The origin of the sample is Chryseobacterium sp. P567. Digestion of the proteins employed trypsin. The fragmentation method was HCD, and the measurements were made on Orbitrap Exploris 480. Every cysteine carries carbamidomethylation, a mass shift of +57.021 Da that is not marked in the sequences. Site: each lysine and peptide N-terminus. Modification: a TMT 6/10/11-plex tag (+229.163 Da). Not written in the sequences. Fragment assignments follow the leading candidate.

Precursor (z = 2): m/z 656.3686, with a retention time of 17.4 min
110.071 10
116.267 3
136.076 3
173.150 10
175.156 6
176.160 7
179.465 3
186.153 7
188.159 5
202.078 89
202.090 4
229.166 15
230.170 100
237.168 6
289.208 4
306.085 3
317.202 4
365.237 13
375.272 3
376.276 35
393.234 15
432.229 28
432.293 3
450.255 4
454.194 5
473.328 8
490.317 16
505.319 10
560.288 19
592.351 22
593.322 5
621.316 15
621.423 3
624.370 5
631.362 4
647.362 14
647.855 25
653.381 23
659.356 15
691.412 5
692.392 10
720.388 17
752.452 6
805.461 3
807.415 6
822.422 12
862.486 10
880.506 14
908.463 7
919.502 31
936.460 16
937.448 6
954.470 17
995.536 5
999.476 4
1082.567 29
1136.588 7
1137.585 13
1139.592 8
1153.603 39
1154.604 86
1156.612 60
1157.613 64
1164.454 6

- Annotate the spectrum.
  - 136.076: Y immonium
- 230.170: cleaved tag
- 365.237: a1
- 376.276: y1
- 393.234: b1
- 450.255: b2
- 505.319: y2
- 592.351: y3
- 593.322: a4
- 621.316: b4
- 647.362: parent-H2O(2+)
- 647.855: parent-NH3(2+)
- 691.412: y4
- 692.392: a5
- 720.388: b5
- 805.461: y5
- 807.415: b6
- 862.486: y6
- 908.463: a7
- 919.502: y7
- 936.460: b7

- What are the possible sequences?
  YGGNVSEK
ID confidence: almost certain
Competing matches: none

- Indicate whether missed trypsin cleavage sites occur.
  No.

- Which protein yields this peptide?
  GDP-perosamine synthase (EU348_05020, A0A411DJP1, Chryseobacterium indologenes), residues 339 to 346.